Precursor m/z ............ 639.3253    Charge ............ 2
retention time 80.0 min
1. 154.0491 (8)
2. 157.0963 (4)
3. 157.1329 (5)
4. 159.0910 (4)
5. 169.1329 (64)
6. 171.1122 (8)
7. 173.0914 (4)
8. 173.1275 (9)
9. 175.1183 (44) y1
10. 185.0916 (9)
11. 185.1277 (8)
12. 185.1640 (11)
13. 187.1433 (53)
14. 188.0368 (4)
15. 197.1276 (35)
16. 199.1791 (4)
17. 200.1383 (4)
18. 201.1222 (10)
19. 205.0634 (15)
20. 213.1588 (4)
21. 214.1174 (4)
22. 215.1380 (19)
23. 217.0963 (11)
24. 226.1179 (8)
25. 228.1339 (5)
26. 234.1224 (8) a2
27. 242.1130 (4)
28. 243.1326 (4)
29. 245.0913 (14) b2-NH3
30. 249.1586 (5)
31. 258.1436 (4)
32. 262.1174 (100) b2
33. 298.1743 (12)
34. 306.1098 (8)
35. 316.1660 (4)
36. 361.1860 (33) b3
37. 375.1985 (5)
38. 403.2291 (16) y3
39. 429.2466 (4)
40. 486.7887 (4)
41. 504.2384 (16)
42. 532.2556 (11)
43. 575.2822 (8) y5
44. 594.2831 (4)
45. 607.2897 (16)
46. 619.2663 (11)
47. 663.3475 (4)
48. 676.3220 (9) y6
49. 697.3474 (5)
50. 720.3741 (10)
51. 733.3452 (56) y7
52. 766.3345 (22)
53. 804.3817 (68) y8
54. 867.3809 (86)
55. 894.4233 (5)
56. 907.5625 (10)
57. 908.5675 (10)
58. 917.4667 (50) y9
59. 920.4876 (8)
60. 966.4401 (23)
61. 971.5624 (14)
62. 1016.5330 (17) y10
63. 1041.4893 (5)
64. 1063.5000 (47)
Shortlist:
1. FNVLAGTGDVER 0.99
Error: -4.0 ppm | Share of listed intensity explained: 39% | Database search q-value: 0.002 | Observed mass: 1276.636 Da

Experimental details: Protease used: trypsin. Setup: Q Exactive, HCD.